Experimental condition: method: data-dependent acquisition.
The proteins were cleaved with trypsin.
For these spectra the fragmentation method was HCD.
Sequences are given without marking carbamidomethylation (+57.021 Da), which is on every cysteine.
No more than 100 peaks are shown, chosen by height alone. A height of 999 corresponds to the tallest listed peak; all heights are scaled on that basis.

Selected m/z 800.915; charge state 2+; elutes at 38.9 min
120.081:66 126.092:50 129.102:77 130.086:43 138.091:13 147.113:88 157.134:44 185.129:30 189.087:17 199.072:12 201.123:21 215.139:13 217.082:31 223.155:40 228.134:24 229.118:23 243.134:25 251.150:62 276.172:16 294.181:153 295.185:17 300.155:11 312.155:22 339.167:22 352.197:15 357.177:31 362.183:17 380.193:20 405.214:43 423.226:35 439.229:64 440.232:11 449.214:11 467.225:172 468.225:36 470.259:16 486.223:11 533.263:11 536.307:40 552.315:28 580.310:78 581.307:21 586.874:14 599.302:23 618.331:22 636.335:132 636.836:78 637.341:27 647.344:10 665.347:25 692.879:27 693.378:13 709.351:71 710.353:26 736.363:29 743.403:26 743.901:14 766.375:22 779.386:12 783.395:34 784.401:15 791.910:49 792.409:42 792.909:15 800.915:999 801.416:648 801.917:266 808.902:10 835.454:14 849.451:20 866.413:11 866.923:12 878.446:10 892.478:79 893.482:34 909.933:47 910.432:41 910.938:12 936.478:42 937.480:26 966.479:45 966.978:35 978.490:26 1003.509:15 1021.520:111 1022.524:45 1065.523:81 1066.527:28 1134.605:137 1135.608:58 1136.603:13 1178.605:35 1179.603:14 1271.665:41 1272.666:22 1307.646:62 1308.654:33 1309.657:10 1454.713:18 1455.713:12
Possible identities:
1. DTLHLEGK[+42.0106]ELEFK, weak
2. DTIHLEGK[+42.0106]ELEFK, weak
The sequence fits with Ile and with Leu.
Measured neutral mass: 1599.815 Da
Peaks accounted for, assuming the first: immonium F (120.08), immonium K(ac)-NH3 (126.09), y1-H2O (129.10), y1-NH3 (130.09), y1 (147.11), a2 (189.09), b2-H2O (199.07), internal TL (215.14), b2 (217.08), internal LH-CO (223.16), internal GK[+42.0106] (228.13), internal LE (243.13), internal LH (251.15), y2-H2O (276.17), y2 (294.18), y2 isotope (295.19), internal K[+42.0106]E (300.16), b3-H2O (312.16), internal EGK[+42.0106]-H2O (339.17), internal TLH (352.20), internal EGK[+42.0106] (357.18), internal HLE-H2O (362.18), internal HLE (380.19), y3-H2O (405.21), y3 (423.23), a4 (439.23), a4 isotope (440.23), b4-H2O (449.21), b4 (467.23), b4 isotope (468.23), internal LEGK[+42.0106] (470.26), internal EGK[+42.0106]E (486.22), b9 2+ (533.26), y4 (536.31), a5 (552.32), b5 (580.31), y10 2+ (636.34), y10 2+ isotope (636.84), y10 2+ 2nd isotope (637.34), y5-H2O (647.34), y5 (665.35), y11 2+ (692.88), y11 2+ isotope (693.38), b6 (709.35), b6 isotope (710.35), y12 2+ (743.40), y12 2+ isotope (743.90), b7 (766.38), precursor-H2O 2+ (791.91), precursor-H2O 2+ isotope (792.41), precursor-H2O 2+ 2nd isotope (792.91), precursor 2+ (800.92), precursor 2+ isotope (801.42), precursor 2+ 2nd isotope (801.92), y6 (835.45), y7 (892.48), y7 isotope (893.48), b8 (936.48), b8 isotope (937.48), y8-H2O (1003.51), y8 (1021.52), y8 isotope (1022.52), b9 (1065.52), b9 isotope (1066.53), y9 (1134.61), y9 isotope (1135.61), y9 2nd isotope (1136.60), b10 (1178.61), b10 isotope (1179.60), y10 (1271.67), y10 isotope (1272.67), b11 (1307.65), b11 isotope (1308.65), b11 2nd isotope (1309.66), b12 (1454.71), b12 isotope (1455.71)